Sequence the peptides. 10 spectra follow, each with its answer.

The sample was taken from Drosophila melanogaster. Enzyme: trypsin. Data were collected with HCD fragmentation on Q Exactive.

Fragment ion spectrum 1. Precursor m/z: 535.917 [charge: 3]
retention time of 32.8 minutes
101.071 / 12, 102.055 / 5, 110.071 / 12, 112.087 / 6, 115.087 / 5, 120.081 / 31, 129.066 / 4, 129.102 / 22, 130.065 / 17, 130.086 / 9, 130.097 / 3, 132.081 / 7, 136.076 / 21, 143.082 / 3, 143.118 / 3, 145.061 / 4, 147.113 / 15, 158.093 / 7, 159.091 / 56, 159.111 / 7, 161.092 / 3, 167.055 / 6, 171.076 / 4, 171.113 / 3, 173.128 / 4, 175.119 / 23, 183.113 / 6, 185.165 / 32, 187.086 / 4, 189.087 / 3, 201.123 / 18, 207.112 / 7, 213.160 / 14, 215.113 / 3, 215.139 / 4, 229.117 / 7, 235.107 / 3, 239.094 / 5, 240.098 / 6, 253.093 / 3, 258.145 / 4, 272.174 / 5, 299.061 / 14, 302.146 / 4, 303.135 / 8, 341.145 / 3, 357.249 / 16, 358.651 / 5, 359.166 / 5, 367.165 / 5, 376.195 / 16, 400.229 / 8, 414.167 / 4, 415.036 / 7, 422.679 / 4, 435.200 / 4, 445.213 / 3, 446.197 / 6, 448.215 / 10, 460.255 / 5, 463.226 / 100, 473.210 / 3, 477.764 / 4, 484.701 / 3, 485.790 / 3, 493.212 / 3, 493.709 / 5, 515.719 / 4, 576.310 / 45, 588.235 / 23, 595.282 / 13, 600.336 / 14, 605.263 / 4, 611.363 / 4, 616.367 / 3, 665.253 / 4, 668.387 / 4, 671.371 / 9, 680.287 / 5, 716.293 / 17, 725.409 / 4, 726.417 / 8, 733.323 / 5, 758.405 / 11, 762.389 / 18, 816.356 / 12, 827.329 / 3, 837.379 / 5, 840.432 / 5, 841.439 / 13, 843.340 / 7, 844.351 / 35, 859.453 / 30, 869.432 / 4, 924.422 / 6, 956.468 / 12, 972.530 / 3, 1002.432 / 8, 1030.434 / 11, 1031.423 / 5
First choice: SDRNDQQWISGSGR
Certainty: 99%
Matched peaks:
  101.071 Q immonium
  112.087 R-NH3 immonium
  158.093 y1-NH3+
  159.091 W immonium
  175.119 y1+
  215.113 y2-NH3+
  258.145 internal ISG
  302.146 y3-NH3+
  358.651 b6++
  359.166 b3+
  376.195 y4+
  414.167 b7-NH3++
  422.679 b7++
  445.213 y5-H2O+
  446.197 y5-NH3+
  463.226 y5+
  473.210 b4+
  515.719 b8++
  576.310 y6+
  588.235 b5+
  716.293 b6+
  762.389 y7+
  816.356 a7+
  827.329 b7-NH3+
  844.351 b7+
  1002.432 a8+
  1030.434 b8+

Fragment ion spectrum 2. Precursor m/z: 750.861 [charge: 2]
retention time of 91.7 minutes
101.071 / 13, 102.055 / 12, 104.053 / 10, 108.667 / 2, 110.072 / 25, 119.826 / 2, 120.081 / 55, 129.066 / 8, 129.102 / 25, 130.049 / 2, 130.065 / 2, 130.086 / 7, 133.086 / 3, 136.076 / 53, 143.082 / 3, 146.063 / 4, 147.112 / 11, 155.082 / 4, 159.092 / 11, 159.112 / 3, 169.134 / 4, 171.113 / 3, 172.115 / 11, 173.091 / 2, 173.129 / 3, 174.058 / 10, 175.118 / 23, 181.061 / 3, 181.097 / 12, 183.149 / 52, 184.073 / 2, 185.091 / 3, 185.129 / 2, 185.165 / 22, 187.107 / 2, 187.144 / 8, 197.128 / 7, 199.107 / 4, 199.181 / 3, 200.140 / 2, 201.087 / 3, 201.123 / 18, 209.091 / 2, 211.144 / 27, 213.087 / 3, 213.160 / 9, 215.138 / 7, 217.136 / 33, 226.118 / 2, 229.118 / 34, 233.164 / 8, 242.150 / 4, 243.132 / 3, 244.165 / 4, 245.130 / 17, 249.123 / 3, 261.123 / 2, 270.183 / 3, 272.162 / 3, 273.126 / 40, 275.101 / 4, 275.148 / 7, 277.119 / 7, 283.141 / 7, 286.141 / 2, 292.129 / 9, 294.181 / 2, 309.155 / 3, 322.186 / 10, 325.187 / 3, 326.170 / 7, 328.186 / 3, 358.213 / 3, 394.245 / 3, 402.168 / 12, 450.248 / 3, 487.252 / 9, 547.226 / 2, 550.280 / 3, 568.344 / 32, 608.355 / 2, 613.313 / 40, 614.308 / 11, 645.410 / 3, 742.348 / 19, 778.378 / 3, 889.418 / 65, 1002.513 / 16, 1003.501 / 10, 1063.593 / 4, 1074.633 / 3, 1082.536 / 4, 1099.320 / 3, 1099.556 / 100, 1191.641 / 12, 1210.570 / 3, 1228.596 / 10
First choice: (ac)-MVEPIFEYQFR
Certainty: 99%
Matched peaks:
  101.071 Q immonium
  102.055 E immonium
  104.053 M immonium
  120.081 F immonium
  136.076 Y immonium
  146.063 a1+
  174.058 b1+
  175.118 y1+
  183.149 internal PI-CO
  201.123 internal VE-CO
  211.144 internal PI
  229.118 internal VE
  245.130 a2+
  249.123 internal FE-CO
  273.126 b2+
  277.119 internal FE
  292.129 internal YQ
  322.186 y2+
  326.170 internal VEP
  358.213 internal PIF
  402.168 b3+
  450.248 y3+
  487.252 internal EPIF
  550.280 y8++
  613.313 y4+
  742.348 y5+
  778.378 internal PIFEYQ
  889.418 y6+
  1082.536 y8-NH3+
  1099.556 y8+
  1228.596 y9+

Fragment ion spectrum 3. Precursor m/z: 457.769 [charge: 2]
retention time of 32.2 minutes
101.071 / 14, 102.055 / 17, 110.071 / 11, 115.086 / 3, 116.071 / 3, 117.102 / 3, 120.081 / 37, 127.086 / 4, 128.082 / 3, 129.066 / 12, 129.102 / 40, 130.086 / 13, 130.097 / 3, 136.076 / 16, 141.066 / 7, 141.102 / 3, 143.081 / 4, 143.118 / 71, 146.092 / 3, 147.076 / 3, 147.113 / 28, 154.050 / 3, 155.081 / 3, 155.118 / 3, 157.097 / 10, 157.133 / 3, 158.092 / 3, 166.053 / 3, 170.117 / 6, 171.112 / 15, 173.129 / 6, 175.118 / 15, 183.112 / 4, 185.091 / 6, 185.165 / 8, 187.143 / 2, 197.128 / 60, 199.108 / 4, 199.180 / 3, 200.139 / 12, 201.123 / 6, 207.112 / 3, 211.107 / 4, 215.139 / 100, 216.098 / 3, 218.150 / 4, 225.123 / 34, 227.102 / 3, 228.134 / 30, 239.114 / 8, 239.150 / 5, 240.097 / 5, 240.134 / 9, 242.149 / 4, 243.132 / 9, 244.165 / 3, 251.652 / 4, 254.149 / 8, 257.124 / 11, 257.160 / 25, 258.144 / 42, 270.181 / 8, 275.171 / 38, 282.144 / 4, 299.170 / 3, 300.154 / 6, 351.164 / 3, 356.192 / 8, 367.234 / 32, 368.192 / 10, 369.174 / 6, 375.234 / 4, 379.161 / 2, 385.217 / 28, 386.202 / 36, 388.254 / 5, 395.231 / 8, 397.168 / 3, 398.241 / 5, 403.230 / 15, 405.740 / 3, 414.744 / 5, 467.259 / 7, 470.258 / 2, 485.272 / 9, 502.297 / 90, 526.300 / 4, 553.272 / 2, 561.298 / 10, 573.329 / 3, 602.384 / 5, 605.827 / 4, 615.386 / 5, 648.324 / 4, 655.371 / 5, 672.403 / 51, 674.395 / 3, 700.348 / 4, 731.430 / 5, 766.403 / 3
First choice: ELGIVQQK
Certainty: 99%
Matched peaks:
  101.071 Q immonium
  102.055 a1+
  129.102 y1-H2O+
  130.086 y1-NH3+
  143.118 internal LG-CO
  147.113 y1+
  171.112 internal LG
  200.139 internal VQ-CO
  215.139 a2+
  225.123 b2-H2O+
  228.134 internal VQ
  243.132 b2+
  251.652 y4++
  257.124 internal QQ
  257.160 y2-H2O+
  258.144 y2-NH3+
  270.181 internal GIV
  275.171 y2+
  282.144 b3-H2O+
  300.154 b3+
  356.192 internal VQQ
  385.217 y3-H2O+
  386.202 y3-NH3+
  395.231 b4-H2O+
  398.241 internal GIVQ
  403.230 y3+
  485.272 y4-NH3+
  502.297 y4+
  615.386 y5+
  655.371 y6-NH3+
  672.403 y6+

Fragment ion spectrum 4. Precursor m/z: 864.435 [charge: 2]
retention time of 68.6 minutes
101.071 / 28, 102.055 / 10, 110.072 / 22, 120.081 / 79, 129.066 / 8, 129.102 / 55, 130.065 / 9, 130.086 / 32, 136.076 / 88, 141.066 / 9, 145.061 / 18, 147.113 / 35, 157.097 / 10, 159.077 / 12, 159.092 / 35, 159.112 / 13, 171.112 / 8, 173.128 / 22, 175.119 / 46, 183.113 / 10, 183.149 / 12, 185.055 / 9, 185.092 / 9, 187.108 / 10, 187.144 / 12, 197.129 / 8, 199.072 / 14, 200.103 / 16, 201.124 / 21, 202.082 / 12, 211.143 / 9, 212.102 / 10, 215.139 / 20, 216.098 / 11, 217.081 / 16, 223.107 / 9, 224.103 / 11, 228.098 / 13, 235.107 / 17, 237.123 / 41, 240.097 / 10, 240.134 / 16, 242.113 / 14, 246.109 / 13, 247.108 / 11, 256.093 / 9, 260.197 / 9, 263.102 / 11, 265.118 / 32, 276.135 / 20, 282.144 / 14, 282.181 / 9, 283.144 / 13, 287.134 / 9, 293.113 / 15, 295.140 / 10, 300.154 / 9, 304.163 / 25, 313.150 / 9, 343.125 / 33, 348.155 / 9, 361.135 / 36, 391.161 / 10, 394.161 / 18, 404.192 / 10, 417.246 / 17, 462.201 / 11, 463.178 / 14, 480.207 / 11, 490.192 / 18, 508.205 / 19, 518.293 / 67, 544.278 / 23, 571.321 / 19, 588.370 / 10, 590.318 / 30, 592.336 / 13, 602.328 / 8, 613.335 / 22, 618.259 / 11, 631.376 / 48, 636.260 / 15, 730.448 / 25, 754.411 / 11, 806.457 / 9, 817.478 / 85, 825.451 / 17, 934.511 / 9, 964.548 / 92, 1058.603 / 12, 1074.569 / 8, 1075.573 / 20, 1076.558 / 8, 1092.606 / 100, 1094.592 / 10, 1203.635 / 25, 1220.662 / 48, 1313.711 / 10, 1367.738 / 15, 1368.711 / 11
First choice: SGTDFQQFSVITIER
Certainty: 99%
Matched peaks:
  101.071 Q immonium
  102.055 E immonium
  120.081 F immonium
  141.066 internal GT-H2O
  145.061 b2+
  159.077 internal GT
  159.112 internal SV-CO
  175.119 y1+
  187.108 internal SV
  187.144 internal IT-CO
  197.129 internal IT-H2O
  199.072 internal TD-H2O
  215.139 internal IT
  217.081 internal TD
  228.098 b3-H2O+
  235.107 internal FS
  246.109 b3+
  263.102 internal DF
  276.135 internal FQ
  287.134 y2-NH3+
  304.163 y2+
  343.125 b4-H2O+
  361.135 b4+
  391.161 internal DFQ
  404.192 internal FQQ
  417.246 y3+
  480.207 a5+
  490.192 b5-H2O+
  508.205 b5+
  518.293 y4+
  602.328 y10-NH3++
  618.259 b6-H2O+
  631.376 y5+
  636.260 b6+
  730.448 y6+
  817.478 y7+
  964.548 y8+
  1075.573 y9-NH3+
  1092.606 y9+
  1203.635 y10-NH3+
  1220.662 y10+
  1367.738 y11+

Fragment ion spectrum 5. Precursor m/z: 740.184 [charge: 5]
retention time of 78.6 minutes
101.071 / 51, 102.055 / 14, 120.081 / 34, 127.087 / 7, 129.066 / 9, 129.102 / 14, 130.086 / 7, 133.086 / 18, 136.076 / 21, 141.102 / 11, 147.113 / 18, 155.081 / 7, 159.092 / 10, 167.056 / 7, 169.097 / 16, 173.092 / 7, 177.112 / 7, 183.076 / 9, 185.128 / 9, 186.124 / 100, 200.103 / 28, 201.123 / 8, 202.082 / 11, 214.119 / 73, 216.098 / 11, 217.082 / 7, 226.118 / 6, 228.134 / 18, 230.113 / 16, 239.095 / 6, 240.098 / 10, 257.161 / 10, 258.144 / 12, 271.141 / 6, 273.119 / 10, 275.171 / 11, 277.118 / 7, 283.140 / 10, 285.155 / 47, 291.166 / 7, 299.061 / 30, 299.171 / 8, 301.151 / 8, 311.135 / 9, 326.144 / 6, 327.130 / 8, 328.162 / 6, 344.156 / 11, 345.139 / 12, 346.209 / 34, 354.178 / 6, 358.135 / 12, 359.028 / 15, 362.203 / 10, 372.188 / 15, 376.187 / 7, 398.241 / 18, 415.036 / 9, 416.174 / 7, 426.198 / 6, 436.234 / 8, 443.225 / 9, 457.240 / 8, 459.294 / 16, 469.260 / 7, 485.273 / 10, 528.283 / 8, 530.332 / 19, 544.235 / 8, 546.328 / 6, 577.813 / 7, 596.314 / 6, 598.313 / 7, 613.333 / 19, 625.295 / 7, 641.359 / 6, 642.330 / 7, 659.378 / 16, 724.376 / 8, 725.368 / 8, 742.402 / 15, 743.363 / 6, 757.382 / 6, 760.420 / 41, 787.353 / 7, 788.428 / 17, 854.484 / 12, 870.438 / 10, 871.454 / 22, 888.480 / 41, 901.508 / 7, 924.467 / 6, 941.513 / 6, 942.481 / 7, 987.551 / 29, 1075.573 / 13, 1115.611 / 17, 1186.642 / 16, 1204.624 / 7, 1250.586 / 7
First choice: NVALSQQLTQAANSAVQATAAQSEQAQVQTEALAQK
Certainty: 90%
Matched peaks:
  101.071 Q immonium
  102.055 E immonium
  129.102 y1-H2O+
  130.086 y1-NH3+
  147.113 y1+
  155.081 internal AT-H2O
  173.092 internal AT
  185.128 internal AL
  186.124 a2+
  200.103 internal QA
  201.123 internal LS
  202.082 internal NS
  214.119 b2+
  216.098 internal SQ
  217.082 internal SE
  228.134 internal VQ
  230.113 internal TQ
  257.161 a3+
  258.144 y2-NH3+
  271.141 internal QAA
  273.119 internal ANS
  275.171 y2+
  283.140 internal TQA-H2O
  285.155 b3+
  299.171 internal AVQ
  301.151 internal TQA
  326.144 internal SQQ-H2O
  327.130 internal QSE-H2O
  328.162 internal QAQ
  344.156 internal SQQ
  345.139 internal QSE
  346.209 y3+
  372.188 internal TQAA
  398.241 b4+
  436.234 y8-NH3++
  457.240 internal LSQQ
  459.294 y4+
  485.273 b5+
  530.332 y5+
  596.314 b6-NH3+
  613.333 b6+
  641.359 y6-H2O+
  659.378 y6+
  742.402 y7-H2O+
  757.382 y14-NH3++
  760.420 y7+
  854.484 b8+
  871.454 y8-NH3+
  888.480 y8+
  942.481 y18-H2O++
  987.551 y9+
  1115.611 y10+
  1186.642 y11+

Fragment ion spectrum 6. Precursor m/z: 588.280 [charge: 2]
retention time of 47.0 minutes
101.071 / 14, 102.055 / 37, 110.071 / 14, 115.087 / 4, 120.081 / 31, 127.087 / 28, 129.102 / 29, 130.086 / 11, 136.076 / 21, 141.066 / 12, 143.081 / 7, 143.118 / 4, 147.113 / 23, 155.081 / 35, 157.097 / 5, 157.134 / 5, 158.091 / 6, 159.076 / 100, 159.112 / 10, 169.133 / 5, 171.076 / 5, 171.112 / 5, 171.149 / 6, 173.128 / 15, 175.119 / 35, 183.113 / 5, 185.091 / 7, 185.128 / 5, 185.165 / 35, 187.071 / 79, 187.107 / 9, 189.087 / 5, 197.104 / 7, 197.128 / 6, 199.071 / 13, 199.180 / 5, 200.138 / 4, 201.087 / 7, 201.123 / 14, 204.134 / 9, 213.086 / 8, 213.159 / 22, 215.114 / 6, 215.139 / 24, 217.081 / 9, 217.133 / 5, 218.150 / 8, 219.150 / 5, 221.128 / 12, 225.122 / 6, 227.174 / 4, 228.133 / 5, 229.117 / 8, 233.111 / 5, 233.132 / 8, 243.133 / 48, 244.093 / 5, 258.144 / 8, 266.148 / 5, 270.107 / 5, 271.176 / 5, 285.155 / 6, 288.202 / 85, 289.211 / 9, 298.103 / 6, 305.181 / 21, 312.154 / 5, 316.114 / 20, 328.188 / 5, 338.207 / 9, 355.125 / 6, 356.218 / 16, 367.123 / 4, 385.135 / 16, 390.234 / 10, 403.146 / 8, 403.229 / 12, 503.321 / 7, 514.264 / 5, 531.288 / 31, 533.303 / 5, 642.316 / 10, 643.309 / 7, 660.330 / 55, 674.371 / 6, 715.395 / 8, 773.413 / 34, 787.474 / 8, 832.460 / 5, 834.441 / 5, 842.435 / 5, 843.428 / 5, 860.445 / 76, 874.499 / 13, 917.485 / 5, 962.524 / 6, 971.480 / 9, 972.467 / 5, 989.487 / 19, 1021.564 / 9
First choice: DAESLEQDLR
Certainty: 99%
Matched peaks:
  101.071 Q immonium
  102.055 E immonium
  158.091 y1-NH3+
  159.076 a2+
  173.128 internal SL-CO
  175.119 y1+
  183.113 internal SL-H2O
  187.071 b2+
  189.087 internal ES-CO
  199.071 internal ES-H2O
  201.087 internal AE
  201.123 internal SL
  215.139 internal LE-CO
  217.081 internal ES
  225.122 internal LE-H2O
  229.117 internal DL
  243.133 internal LE
  244.093 internal QD
  271.176 y2-NH3+
  288.202 y2+
  298.103 b3-H2O+
  316.114 b3+
  385.135 b4-H2O+
  403.146 b4+
  403.229 y3+
  514.264 y4-NH3+
  531.288 y4+
  642.316 y5-H2O+
  643.309 y5-NH3+
  660.330 y5+
  773.413 y6+
  842.435 y7-H2O+
  860.445 y7+
  971.480 y8-H2O+
  972.467 y8-NH3+
  989.487 y8+

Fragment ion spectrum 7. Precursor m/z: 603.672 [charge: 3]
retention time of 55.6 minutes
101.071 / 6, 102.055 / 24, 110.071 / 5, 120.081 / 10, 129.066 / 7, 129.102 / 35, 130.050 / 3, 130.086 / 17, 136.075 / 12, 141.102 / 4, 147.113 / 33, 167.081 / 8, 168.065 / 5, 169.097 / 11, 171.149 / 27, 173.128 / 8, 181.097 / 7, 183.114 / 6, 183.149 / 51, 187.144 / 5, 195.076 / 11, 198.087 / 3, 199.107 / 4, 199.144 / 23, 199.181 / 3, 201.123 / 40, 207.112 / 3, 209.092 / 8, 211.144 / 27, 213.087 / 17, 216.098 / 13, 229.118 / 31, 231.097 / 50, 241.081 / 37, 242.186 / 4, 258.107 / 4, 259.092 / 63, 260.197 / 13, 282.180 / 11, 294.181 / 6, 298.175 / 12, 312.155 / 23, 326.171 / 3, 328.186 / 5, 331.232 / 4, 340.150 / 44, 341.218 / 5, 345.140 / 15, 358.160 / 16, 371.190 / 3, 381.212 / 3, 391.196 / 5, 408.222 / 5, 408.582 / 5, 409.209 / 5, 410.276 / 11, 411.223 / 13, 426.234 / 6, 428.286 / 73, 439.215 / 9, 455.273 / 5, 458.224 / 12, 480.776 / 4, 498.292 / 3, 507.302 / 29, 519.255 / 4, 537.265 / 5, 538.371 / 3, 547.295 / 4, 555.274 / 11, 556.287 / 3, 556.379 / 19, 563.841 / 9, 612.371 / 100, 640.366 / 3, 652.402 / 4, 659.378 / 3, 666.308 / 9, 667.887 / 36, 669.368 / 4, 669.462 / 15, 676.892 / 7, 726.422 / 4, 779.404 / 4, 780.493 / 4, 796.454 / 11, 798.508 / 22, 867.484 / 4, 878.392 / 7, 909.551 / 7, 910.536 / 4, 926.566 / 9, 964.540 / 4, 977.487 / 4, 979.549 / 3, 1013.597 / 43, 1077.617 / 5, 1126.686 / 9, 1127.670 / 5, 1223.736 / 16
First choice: EEVVEPLSQELKPALK
Certainty: 99%
Matched peaks:
  101.071 Q immonium
  102.055 a1+
  129.102 y1-H2O+
  130.086 y1-NH3+
  141.102 internal PA-CO
  147.113 y1+
  169.097 internal PA
  171.149 internal VV-CO
  173.128 internal LS-CO
  183.114 internal LS-H2O
  183.149 internal PL-CO
  198.087 internal SQ-H2O
  199.144 internal VV
  201.123 internal LS
  211.144 internal PL
  216.098 internal SQ
  229.118 internal EV
  231.097 a2+
  241.081 b2-H2O+
  242.186 y2-H2O+
  258.107 internal QE
  259.092 b2+
  260.197 y2+
  282.180 internal PAL
  298.175 internal PLS
  326.171 internal VEP
  328.186 internal EVV
  331.232 y3+
  340.150 b3-H2O+
  345.140 internal SQE
  358.160 b3+
  371.190 internal QEL
  410.276 y4-H2O+
  426.234 internal PLSQ
  428.286 y4+
  439.215 b4-H2O+
  455.273 y8-NH3++
  458.224 internal LSQE
  498.292 y9-H2O++
  507.302 y9++
  555.274 internal PLSQE
  556.379 y5+
  563.841 y10++
  612.371 y11++
  667.887 y12-H2O++
  669.462 y6+
  676.892 y12++
  726.422 y13++
  780.493 y7-H2O+
  798.508 y7+
  926.566 y8+
  1013.597 y9+
  1126.686 y10+
  1223.736 y11+

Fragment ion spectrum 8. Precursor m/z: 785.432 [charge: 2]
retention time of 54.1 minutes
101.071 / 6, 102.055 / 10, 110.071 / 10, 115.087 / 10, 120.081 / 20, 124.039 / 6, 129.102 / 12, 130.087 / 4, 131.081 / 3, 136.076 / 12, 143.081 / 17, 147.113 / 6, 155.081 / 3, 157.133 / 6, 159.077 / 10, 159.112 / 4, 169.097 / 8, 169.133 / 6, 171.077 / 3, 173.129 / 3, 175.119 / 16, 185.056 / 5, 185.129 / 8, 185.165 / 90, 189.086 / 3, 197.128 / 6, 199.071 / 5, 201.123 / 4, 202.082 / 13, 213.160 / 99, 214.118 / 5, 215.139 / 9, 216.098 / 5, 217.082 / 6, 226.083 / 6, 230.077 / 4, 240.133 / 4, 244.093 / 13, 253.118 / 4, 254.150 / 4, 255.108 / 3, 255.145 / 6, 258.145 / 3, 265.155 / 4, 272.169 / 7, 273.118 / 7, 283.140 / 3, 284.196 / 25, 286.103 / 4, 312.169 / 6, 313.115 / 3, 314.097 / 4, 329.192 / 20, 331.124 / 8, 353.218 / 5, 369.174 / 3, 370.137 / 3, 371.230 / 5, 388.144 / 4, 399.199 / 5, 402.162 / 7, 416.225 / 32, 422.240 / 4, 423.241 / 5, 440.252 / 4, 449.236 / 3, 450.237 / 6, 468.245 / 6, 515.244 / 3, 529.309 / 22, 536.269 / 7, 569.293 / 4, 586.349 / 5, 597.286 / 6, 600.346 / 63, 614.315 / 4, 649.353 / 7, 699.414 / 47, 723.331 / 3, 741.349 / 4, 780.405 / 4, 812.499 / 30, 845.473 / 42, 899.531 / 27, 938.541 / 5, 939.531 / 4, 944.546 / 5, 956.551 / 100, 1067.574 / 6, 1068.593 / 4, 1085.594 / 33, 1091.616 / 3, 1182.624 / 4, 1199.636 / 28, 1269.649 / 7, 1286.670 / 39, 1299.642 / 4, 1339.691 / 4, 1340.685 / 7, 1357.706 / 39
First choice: VLASNEGSLVALSGPR
Certainty: 99%
Matched peaks:
  102.055 E immonium
  131.081 internal AS-CO
  155.081 internal GP
  157.133 internal LA-CO
  159.077 internal AS
  173.129 internal SL-CO
  175.119 y1+
  185.129 internal LA
  185.165 a2+
  201.123 internal SL
  202.082 internal SN
  213.160 b2+
  216.098 internal NE-CO
  226.083 internal NE-H2O
  240.133 internal GSL-H2O
  244.093 internal NE
  255.108 internal ASN-H2O
  255.145 y2-NH3+
  258.145 internal GSL
  272.169 y2+
  273.118 internal ASN
  284.196 b3+
  312.169 y3-NH3+
  313.115 internal SNE-H2O
  329.192 y3+
  331.124 internal SNE
  353.218 b4-H2O+
  371.230 b4+
  388.144 internal SNEG
  399.199 y4-NH3+
  402.162 internal ASNE
  416.225 y4+
  468.245 b5-NH3+
  529.309 y5+
  597.286 b6-NH3+
  600.346 y6+
  614.315 b6+
  699.414 y7+
  812.499 y8+
  899.531 y9+
  938.541 y10-H2O+
  939.531 y10-NH3+
  956.551 y10+
  1067.574 y11-H2O+
  1085.594 y11+
  1199.636 y12+
  1269.649 y13-NH3+
  1286.670 y13+
  1339.691 y14-H2O+
  1340.685 y14-NH3+
  1357.706 y14+

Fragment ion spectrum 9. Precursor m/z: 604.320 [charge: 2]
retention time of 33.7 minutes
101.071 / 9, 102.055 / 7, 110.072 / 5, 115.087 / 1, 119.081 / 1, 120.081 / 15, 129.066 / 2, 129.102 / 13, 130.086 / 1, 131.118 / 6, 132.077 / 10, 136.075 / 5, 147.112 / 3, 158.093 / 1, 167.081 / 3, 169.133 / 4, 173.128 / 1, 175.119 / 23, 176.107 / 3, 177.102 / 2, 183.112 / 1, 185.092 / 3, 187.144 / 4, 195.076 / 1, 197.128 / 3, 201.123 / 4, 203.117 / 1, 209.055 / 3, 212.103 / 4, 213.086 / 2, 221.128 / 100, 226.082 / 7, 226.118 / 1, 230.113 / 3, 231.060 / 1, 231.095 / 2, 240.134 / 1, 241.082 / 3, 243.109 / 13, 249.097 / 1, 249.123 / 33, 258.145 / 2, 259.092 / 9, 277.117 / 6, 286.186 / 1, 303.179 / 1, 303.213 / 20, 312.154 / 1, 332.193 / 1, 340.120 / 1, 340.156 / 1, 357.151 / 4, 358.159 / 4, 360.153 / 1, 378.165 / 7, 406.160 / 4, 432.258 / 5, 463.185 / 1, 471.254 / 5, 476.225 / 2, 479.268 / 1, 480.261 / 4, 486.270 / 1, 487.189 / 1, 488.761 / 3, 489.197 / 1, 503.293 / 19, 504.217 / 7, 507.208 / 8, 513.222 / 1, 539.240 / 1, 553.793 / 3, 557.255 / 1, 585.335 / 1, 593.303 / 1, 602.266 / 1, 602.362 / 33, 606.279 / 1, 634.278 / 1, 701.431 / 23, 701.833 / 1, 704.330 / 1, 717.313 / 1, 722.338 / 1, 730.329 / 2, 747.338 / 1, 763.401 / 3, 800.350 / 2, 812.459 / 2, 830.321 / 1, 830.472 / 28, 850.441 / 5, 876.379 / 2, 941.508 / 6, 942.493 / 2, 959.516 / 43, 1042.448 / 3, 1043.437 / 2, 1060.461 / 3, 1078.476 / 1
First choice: TFEEVVAEKR
Certainty: 99%
Matched peaks:
  102.055 E immonium
  120.081 F immonium
  158.093 y1-NH3+
  175.119 y1+
  221.128 a2+
  231.095 internal EE-CO
  240.134 internal EK-H2O
  241.082 internal EE-H2O
  249.123 b2+
  258.145 internal EK
  259.092 internal EE
  277.117 internal FE
  286.186 y2-NH3+
  303.213 y2+
  358.159 internal EEV
  360.153 b3-H2O+
  378.165 b3+
  406.160 internal FEE
  432.258 y3+
  471.254 y8-H2O++
  480.261 y8++
  486.270 y4-NH3+
  489.197 b4-H2O+
  503.293 y4+
  507.208 b4+
  553.793 y9++
  585.335 y5-NH3+
  602.362 y5+
  606.279 b5+
  701.431 y6+
  812.459 y7-H2O+
  830.472 y7+
  941.508 y8-H2O+
  942.493 y8-NH3+
  959.516 y8+

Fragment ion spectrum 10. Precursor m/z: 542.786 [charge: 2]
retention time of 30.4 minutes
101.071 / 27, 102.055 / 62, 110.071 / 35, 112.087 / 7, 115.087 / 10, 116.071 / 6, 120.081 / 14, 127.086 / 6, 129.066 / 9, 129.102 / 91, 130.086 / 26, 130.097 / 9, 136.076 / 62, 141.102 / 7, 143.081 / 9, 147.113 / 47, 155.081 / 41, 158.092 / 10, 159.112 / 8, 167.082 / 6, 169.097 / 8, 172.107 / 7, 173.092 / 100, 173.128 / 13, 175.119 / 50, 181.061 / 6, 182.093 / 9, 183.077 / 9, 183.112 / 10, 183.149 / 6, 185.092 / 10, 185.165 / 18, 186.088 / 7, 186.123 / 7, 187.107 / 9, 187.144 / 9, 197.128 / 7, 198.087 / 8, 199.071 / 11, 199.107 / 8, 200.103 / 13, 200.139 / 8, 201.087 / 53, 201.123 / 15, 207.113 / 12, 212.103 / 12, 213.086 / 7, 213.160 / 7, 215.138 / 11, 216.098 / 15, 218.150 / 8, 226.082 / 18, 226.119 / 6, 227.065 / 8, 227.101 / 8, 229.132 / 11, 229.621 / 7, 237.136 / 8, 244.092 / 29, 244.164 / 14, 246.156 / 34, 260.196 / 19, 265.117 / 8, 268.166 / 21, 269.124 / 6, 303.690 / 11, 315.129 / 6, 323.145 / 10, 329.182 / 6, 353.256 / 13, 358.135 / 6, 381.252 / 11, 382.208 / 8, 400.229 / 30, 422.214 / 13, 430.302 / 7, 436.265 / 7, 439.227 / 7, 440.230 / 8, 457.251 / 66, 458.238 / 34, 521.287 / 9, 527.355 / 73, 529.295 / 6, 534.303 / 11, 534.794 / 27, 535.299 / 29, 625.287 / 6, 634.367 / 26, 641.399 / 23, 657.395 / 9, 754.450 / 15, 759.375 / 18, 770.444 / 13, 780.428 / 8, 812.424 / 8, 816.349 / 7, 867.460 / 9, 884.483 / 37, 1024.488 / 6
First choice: AENENPGLIK
Certainty: 99%
Matched peaks:
  102.055 E immonium
  129.102 y1-H2O+
  130.086 y1-NH3+
  147.113 y1+
  173.092 a2+
  183.077 b2-H2O+
  201.087 b2+
  260.196 y2+
  268.166 internal PGL
  269.124 internal NPG
  315.129 b3+
  358.135 internal NEN
  381.252 internal PGLI
  382.208 internal NPGL
  430.302 y4+
  527.355 y5+
  641.399 y6+
  770.444 y7+
  867.460 y8-NH3+
  884.483 y8+